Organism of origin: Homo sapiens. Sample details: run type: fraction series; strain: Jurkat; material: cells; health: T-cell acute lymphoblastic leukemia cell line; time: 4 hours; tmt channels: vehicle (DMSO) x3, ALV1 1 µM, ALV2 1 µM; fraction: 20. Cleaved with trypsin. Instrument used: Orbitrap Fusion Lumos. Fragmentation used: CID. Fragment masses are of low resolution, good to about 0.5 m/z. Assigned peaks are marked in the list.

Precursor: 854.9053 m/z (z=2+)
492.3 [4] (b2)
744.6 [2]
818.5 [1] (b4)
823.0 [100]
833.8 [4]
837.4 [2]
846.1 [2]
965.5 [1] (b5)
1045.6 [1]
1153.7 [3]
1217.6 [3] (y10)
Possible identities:
  (+229.16)-FDYYM(+15.99)PAIAGC(+57.02)R (confidence 0.90)
Calculated mass: 1707.7952 Da | Intensity explained: 8% | Bonds covered: 3 of 11 | Source protein: Adenosine deaminase (ADA, P00813) | Position in protein: 65-76 | Organism: Homo sapiens | Precursor neutral mass: 1707.796 Da | Stretches of unproven order: F1-D2, P6-R12